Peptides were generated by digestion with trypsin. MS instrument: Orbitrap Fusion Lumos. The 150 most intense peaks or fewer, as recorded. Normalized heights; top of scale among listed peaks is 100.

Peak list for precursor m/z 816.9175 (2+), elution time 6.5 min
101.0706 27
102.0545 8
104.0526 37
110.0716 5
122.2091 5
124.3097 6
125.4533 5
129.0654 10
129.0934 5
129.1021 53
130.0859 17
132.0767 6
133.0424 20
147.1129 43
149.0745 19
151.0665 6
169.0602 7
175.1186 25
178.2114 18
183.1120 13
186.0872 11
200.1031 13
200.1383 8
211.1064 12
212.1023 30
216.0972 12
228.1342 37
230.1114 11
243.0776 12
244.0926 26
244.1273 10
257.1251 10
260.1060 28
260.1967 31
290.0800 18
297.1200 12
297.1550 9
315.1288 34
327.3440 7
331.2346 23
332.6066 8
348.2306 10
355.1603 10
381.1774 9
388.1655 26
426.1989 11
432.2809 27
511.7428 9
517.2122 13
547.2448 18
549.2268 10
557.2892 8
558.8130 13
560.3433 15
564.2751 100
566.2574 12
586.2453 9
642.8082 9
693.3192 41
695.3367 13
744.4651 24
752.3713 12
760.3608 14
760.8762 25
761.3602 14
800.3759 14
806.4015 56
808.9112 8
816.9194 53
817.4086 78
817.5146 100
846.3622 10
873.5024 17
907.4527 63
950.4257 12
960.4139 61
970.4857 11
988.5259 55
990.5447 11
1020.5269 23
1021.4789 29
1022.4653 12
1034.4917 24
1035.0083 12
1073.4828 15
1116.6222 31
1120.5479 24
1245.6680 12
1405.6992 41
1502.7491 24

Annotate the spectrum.
960.4139 b8; 988.5259 y9; 129.1021 y1-18; 816.9194 precursor^2+; 147.1129 y1; 1405.6992 y12; 228.1342 b2; 260.1967 y2; 1116.6222 y10; 101.0706 imm Q; 432.2809 y4; 388.1655 b3; 744.4651 y7; 331.2346 y3; 133.0424 imm C(cam); 873.5024 y8; 130.0859 y1-17; 1073.4828 b9; 560.3433 y5; 760.3608 y13^2+; 558.8130 y10^2+; 517.2122 b4; 1245.6680 y11; 211.1064 b2-17; 642.8082 b11-18^2+; 102.0545 imm E; 200.1383 a2

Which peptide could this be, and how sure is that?
LNC(cam)EKDEAIQTALK
Confidence: 0.99